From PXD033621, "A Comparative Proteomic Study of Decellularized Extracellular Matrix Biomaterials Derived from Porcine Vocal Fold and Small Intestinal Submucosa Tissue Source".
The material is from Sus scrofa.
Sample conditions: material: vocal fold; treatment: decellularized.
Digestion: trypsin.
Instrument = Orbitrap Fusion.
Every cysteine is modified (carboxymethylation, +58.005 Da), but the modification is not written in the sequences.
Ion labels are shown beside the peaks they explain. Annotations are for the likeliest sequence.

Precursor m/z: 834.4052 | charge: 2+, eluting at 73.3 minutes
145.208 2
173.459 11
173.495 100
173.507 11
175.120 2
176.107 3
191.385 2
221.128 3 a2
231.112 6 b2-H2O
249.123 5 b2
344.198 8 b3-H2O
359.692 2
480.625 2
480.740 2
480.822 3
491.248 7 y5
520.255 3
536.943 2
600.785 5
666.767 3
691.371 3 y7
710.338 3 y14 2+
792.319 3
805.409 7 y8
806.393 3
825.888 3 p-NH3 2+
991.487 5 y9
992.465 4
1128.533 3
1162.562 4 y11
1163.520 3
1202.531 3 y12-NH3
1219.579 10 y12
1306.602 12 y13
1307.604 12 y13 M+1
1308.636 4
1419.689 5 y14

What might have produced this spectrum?
FTLSGGNWNTVSDAAK (confident, 99%)

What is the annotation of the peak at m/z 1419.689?
That peak, m/z 1419.689, is y14: the last 14 residues (LSGGNWNTVSDAAK), charge 1+.

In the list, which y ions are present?
y5, y7, y8, y9, y11, y12, y13 and y14.

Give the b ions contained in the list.
b2.

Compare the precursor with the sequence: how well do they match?
Since the calculated m/z is 834.4048, the error works out to +0.4 ppm.